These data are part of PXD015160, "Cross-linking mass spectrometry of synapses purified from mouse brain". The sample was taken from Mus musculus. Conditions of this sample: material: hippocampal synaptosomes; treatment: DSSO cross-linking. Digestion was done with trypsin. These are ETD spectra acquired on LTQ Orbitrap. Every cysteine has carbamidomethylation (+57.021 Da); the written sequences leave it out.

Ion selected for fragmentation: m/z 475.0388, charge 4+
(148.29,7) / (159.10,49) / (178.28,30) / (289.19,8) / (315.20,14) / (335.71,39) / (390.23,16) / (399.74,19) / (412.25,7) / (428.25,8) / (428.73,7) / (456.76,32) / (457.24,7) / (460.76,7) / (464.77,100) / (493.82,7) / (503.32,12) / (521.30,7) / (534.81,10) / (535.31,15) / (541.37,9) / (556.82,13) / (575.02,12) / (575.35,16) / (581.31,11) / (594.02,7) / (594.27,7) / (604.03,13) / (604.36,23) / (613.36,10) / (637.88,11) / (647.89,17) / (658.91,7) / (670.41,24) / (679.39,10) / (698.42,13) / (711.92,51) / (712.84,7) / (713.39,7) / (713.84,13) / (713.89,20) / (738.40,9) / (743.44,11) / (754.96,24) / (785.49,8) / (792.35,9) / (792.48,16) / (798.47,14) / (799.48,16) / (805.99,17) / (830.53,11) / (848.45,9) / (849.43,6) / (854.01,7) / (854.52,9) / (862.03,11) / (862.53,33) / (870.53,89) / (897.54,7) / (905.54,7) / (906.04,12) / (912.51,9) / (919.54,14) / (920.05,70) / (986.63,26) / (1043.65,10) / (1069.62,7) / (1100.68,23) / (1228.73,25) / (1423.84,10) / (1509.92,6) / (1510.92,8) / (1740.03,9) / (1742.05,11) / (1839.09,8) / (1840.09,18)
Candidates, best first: {"ASLTLTLLRGGQELIRR": 0.99}
Precursor neutral mass: 1896.126 Da
Order taken from the database: none
Matched peaks: 870.53 [c16^2] | 159.10 [z1] | 335.71 [z5^2] | 456.76 [z8^2] | 986.63 [c9] | 1228.73 [c12] | 754.96 [z13^2] | 670.41 [z5] | 604.36 [c6] | 1100.68 [c11] | 399.74 [z6^2] | 647.89 [z11^2] | 792.48 [c15^2] | 390.23 [c4] | 799.48 [z6+H] | 575.35 [z15^3+i] | 315.20 [z2] | 798.47 [z6] | 698.42 [z12^2] | 604.03 [z16^3] | 503.32 [c5] | 906.04 [z16^2+i] | 575.02 [z15^3] | 830.53 [c8] | 862.03 [z15^2] | 534.81 [z9^2] | 679.39 [c13^2] | 1043.65 [c10] | 912.51 [z8] | 1740.03 [c16] | 541.37 [z4] | 1510.92 [z13+H+i] | 428.25 [z7^2] | 289.19 [c3] | 905.54 [z16^2] | 493.82 [c9^2] | 1069.62 [z9+H] | 1509.92 [z13+H]